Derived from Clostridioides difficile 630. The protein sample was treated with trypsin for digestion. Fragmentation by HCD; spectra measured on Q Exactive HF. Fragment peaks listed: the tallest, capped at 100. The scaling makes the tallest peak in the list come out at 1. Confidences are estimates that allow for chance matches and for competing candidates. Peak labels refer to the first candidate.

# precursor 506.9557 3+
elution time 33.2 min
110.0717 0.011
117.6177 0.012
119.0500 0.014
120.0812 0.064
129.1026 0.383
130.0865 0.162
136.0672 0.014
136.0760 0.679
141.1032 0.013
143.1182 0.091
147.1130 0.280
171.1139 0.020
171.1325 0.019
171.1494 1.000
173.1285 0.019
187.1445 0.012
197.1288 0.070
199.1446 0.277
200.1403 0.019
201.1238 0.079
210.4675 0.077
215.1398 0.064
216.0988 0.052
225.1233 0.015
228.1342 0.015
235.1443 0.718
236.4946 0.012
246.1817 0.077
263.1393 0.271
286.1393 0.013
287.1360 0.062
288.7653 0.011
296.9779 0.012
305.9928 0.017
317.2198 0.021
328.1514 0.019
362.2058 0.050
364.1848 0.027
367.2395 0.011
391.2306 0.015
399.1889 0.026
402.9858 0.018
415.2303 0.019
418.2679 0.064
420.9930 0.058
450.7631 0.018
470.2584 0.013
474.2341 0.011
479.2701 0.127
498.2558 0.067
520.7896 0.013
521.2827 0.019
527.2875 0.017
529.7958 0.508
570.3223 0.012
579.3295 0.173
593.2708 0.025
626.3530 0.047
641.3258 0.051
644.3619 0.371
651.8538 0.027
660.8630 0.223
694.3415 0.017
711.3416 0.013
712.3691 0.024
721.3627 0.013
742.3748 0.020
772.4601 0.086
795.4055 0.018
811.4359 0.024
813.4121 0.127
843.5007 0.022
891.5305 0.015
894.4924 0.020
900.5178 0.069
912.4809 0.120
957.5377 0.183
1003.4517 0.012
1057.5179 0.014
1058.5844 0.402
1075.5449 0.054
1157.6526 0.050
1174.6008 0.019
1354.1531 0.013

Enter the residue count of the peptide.
15 residues long.

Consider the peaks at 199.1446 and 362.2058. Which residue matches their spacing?
The residue mass of tyrosine (Y) is 163.0633, which matches the gap of 163.0612.

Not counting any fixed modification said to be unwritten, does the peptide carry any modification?
No modification to report.

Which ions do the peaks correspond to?
147.1130 (y1 +K); 246.1817 (y2 +V); 317.2198 (y3 +A); 418.2679 (y4 +T); 644.3619 (y6 +PE); 772.4601 (y7 +K); 843.5007 (y8 +A); 900.5178 (y9 +G); 450.7631 (y9(2+)); 957.5377 (y10 +G); 479.2701 (y10(2+)); 1058.5844 (y11 +T); 529.7958 (y11(2+)); 1157.6526 (y12 +V); 579.3295 (y12(2+)); 660.8630 (y13(2+) +Y); 199.1446 (b2 +VV); 362.2058 (b3 +Y); 129.1026 (y1-H2O); 130.0865 (y1-NH3); 201.1238 (y4-NH3(2+)); 626.3530 (y6-H2O); 520.7896 (y11-H2O(2+)); 521.2827 (y11-NH3(2+)); 570.3223 (y12-H2O(2+)); 651.8538 (y13-H2O(2+)); 171.1494 (a2); 143.1182 (AV-CO internal); 171.1139 (AV internal); 200.1403 (AK internal); 216.0988 (TGG internal); 235.1443 (VY-CO internal); 263.1393 (VY internal); 287.1360 (TGGA internal); 328.1514 (PET internal); 364.1848 (YVT internal); 399.1889 (PETA internal); 498.2558 (PETAV internal); 136.0760 (Imm-Y)

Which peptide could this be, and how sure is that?
* VVYVTGGAKPETAVK	99%

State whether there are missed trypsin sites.
No missed cleavages.

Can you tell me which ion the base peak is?
m/z 171.1494, ion a2, the first 2 residues (VV), charge 1+, minus CO.